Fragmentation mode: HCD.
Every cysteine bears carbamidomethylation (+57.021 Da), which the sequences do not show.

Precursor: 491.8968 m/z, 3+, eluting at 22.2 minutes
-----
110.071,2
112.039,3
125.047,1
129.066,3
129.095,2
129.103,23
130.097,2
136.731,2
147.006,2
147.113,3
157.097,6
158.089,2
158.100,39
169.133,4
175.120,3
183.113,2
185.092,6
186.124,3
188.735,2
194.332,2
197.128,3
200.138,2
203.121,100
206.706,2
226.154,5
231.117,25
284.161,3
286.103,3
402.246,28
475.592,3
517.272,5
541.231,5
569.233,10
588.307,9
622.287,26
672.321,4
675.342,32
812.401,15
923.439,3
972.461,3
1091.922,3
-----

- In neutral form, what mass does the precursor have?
  Result 1472.669 Da; calc: (m/z − 1.00728) × 3.

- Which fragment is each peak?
  175.120 y1 +R
402.246 y3 +LN
517.272 y4 +D
588.307 y5 +A
675.342 y6 +S
812.401 y7 +H
622.287 y11²⁺
231.117 b2 +MV
923.439 y8-NH3
203.121 a2
110.071 imm(H)

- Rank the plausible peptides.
  MVSSEQHSADLNR - confident, 99%